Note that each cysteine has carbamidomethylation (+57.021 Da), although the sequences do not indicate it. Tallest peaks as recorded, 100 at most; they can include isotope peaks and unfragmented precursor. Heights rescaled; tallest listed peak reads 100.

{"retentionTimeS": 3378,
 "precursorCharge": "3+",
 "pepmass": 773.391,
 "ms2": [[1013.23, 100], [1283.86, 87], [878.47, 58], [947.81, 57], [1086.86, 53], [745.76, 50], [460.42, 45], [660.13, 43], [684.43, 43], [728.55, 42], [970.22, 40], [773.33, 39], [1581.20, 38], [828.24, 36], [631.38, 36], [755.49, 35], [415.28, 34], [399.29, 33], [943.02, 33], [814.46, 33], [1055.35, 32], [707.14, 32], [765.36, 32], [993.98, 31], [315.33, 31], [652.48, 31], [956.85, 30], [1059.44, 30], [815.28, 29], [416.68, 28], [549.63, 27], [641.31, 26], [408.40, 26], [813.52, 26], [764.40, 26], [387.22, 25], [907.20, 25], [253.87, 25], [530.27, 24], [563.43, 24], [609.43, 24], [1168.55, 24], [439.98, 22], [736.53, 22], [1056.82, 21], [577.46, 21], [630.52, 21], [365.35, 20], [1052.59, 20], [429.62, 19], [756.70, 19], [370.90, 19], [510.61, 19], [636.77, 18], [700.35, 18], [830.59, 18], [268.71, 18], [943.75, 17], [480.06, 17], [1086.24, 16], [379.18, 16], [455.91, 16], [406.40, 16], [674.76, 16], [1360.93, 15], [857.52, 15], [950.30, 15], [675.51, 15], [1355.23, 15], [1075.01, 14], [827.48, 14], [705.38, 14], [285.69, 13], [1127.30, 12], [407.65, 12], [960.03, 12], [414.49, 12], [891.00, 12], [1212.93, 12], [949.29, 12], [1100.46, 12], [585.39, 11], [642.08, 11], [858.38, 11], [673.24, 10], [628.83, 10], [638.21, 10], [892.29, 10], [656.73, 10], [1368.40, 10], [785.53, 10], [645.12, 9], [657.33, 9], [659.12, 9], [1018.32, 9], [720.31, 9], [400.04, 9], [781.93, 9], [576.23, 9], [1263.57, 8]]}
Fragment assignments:
253.87 y4 2+
563.43 y5
700.35 b7
813.52 b8
878.47 b16 2+
907.20 b17 2+
950.30 y8
956.85 b18 2+
993.98 y18 2+
1013.23 b19 2+
1055.35 b10
1059.44 y19 2+
1086.86 b20 2+
1168.55 b11
1263.57 y11
Sequences that fit:
1. AEMPAEAIEIIEAEEEGVIFK | 90%
PTMs: none | Chemical formula: C103H164N22O36S | Explained intensity: 21% | Bond coverage: 12 of 20 | Stretches of unproven order: A1-E2, P4-A7, E9-I10, E12-A13

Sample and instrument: Species listed for the study: Acetobacterium wieringae and Anaerotignum neopropionicum DSM 3847. Sample conditions: strain: Acetobacterium wieringae strain JM + Anaerotignum neopropionicum DSM 3847; material: cell pellet; treatment: carbon monoxide with 20 mM acetate; medium: basal medium with 1 mM formate, 0.1 g/L yeast extract, 20 mM acetate, CO/N2/CO2 (50:30:20) headspace; time: day 15; extract: SDS lysate, in-gel trypsin digest; fraction: gel slice 1. Peptides were generated by digestion with trypsin. The peptide ions were fragmented by CID; the mass spectrometer was LTQ Orbitrap. Expect fragment mass errors of up to 0.5 m/z.